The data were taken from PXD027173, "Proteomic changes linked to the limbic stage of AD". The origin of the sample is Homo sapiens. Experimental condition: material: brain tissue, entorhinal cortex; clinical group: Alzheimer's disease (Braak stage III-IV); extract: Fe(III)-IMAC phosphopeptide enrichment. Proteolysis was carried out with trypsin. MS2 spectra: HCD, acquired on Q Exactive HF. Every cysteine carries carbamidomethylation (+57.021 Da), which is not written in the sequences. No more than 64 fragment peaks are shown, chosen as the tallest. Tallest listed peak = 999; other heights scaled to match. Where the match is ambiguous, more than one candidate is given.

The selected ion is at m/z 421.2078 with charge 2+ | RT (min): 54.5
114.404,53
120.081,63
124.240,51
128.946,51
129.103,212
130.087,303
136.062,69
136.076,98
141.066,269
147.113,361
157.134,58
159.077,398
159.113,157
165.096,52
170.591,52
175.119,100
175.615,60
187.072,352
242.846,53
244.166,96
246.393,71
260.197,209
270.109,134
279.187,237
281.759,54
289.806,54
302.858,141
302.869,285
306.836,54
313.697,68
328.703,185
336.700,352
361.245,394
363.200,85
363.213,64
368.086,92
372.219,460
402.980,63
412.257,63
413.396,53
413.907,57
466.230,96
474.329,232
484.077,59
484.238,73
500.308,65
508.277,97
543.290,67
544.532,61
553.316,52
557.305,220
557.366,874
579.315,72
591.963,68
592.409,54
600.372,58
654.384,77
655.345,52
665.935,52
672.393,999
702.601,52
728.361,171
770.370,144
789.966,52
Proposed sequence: ADT[+79.9663]LTLK (0.99)
Precursor error: +2.0 ppm
Explained intensity: 60%
Backbone bonds with an ion: 6 of 6
Source protein: Septin-2 (SEPTIN2, Q15019)
Taxon: Homo sapiens
Order not fixed by the main ion series: none
Fragment ions: [(129.103, "y1-H2O"), (130.087, "y1-NH3"), (147.113, "y1"), (159.077, "a2"), (187.072, "b2"), (260.197, "y2"), (270.109, "b3-H3PO4"), (279.187, "y5-H3PO4++"), (336.700, "y6-H3PO4++"), (361.245, "y3"), (368.086, "b3"), (372.219, "prec-H3PO4++"), (474.329, "y4"), (484.238, "b5-H3PO4"), (557.366, "y5-H3PO4"), (655.345, "y5"), (672.393, "y6-H3PO4"), (770.370, "y6")]